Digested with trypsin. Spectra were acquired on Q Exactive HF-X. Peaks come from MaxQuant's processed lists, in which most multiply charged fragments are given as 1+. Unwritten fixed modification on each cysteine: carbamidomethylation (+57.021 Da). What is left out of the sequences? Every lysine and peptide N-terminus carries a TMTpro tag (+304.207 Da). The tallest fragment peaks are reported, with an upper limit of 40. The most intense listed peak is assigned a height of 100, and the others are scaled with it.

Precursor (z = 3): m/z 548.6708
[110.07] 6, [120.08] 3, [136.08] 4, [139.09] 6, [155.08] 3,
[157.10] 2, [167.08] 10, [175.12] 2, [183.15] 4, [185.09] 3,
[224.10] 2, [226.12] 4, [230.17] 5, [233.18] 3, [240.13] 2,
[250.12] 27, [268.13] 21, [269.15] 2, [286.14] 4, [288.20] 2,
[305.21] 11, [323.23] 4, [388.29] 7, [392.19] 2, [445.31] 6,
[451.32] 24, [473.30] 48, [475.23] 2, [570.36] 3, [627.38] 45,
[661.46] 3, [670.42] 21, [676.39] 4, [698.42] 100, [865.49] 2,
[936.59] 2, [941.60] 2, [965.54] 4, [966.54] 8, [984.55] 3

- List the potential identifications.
  PAPGAPSTLPK (prob. 0.99)

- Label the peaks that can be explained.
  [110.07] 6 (none), [120.08] 3 (none), [136.08] 4 (none), [139.09] 6 (none), [155.08] 3 (internal PG),
[157.10] 2 (internal PS-CO), [167.08] 10 (internal PS-H2O), [175.12] 2 (none), [183.15] 4 (none), [185.09] 3 (internal PS),
[224.10] 2 (none), [226.12] 4 (internal APG), [230.17] 5 (none), [233.18] 3 (none), [240.13] 2 (none),
[250.12] 27 (none), [268.13] 21 (internal PST-H2O), [269.15] 2 (none), [286.14] 4 (internal PST), [288.20] 2 (none),
[305.21] 11 (cleaved tag), [323.23] 4 (none), [388.29] 7 (none), [392.19] 2 (none), [445.31] 6 (a2),
[451.32] 24 (y1), [473.30] 48 (b2), [475.23] 2 (none), [570.36] 3 (b3), [627.38] 45 (b4),
[661.46] 3 (y3), [670.42] 21 (a5), [676.39] 4 (none), [698.42] 100 (b5), [865.49] 2 (none),
[936.59] 2 (none), [941.60] 2 (none), [965.54] 4 (b8-H2O), [966.54] 8 (none), [984.55] 3 (none)

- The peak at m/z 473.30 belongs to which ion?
  Peak at m/z 473.30, assigned b2: the first 2 residues (PA), charge 1+.

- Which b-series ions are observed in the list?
  b2, b3, b4 and b5.

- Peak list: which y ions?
  y1 and y3.

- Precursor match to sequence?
  Theory gives m/z 548.6707; the error is then +0.1 ppm.